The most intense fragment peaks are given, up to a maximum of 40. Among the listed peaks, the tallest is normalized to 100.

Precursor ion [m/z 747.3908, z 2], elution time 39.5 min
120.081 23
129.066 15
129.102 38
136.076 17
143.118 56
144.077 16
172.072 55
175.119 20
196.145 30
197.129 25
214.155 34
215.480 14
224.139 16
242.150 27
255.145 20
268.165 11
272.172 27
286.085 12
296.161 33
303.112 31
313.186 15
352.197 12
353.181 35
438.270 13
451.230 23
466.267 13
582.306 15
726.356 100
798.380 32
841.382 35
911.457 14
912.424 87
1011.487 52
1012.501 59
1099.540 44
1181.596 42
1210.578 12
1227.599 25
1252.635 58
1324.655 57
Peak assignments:
ion	m/z
y5	726.356
y7	912.424
y11	1252.635
y8	1011.487
y10	1181.596
y6	841.382
b4-NH3	353.181
a2	214.155
b3-NH3	296.161
y2	272.172
b2	242.150
y1	175.119
y2-NH3	255.145
immonium Y	136.076
b2-H2O	224.139
b3	313.186
internal-AG	129.066
b5-NH3	466.267
b4-H2O	352.197
Putative peptide: QLAGLVADYYQPR (99%)
Mods: none | Explained intensity: 52% | Backbone bonds with an ion: 8 of 12 | Protein match: Alpha-N-acetylglucosaminidase (Naglu, O88325) | Residues: 660-672 | Species: Mus musculus

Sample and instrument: The sample originates from Mus musculus. Sample details: strain: C57BL/6; material: knee joint cartilage; health: osteoarthritis (anterior cruciate ligament transection). Enzyme used for proteolysis: trypsin. MS instrument: Q Exactive HF.